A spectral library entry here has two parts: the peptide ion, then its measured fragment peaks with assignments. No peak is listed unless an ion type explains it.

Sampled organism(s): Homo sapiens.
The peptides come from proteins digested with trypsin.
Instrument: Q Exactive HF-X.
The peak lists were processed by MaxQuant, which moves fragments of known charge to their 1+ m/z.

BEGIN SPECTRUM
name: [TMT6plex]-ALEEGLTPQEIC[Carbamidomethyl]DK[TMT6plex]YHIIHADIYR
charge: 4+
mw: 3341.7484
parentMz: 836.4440
M/Z	abundance (%)	annotation
102.055	9	Imm-E
110.071	24	Imm-H
136.076	10	Imm-Y
175.119	20	y1
230.171	100	intact tag
301.208	13	b1
414.292	12	b2
451.267	18	y3
543.333	16	b3
672.378	16	b4
729.399	41	b5
774.391	17	y6
814.490	8	a6
842.485	21	b6
887.475	16	y7
943.531	18	b7
1119.603	16	y9-H2O
1657.940	10	y11
2400.240	29	y17
END SPECTRUM
ID confidence: very strong

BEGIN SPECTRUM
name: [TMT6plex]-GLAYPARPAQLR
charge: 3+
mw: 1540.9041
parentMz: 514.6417
M/Z	abundance (%)	annotation
112.087	7	Imm-R-NH3
136.076	39	Imm-Y
158.092	6	y1-NH3
175.119	31	y1
230.170	40	intact tag
287.194	10	b1
292.679	3	y5 2+
297.155	6	int. PAQ
372.281	7	a2
400.275	21	b2
443.318	5	a3
471.313	42	b3
487.301	6	y4
536.306	9	y9 2+
567.323	3	y5-NH3
571.824	3	y10 2+
584.351	35	y5
606.381	7	a4
634.376	27	b4
723.427	5	y6-NH3
794.464	9	y7-NH3
891.516	30	y8-NH3
908.542	7	y8
930.573	3	a7
958.566	6	b7
1054.579	4	y9-NH3
1098.662	3	a9
1126.657	4	b9
1226.721	10	a10
1254.716	19	b10
1541.910	100	parent
END SPECTRUM
ID confidence: very strong

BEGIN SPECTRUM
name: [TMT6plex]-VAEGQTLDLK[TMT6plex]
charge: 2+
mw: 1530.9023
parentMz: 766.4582
M/Z	abundance (%)	annotation
101.071	1	Imm-Q
230.171	70	intact tag
301.244	18	a1
329.238	25	b1
372.281	3	a2
376.276	25	y1
400.276	12	b2
489.360	42	y2
501.324	4	a3
529.319	13	b3
586.342	4	b4
604.388	9	y3
686.405	4	a5
714.399	10	b5
717.472	5	y4
757.454	4	parent-H2O 2+
787.451	2	a6
797.437	1	b6-H2O
815.448	8	b6
818.520	6	y5
928.531	4	b7
1003.599	8	y7
1026.535	1	b8-NH3
1043.559	25	b8
1114.635	1	y8-H2O
1132.644	4	y8
1156.645	4	b9
1203.681	12	y9
1531.915	100	parent
END SPECTRUM
ID confidence: very strong

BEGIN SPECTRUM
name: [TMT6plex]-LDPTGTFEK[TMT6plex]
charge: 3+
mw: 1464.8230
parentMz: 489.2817
M/Z	abundance (%)	annotation
102.055	3	Imm-E
120.081	32	Imm-F
230.170	94	intact tag
315.259	8	a1
343.254	17	b1
376.276	100	y1
458.281	58	b2
487.308	7	y2-H2O
505.318	32	y2
555.335	4	b3
638.371	7	b4-H2O
652.386	9	y3
656.382	5	b4
713.404	7	b5
796.440	5	b6-H2O
END SPECTRUM
ID confidence: very strong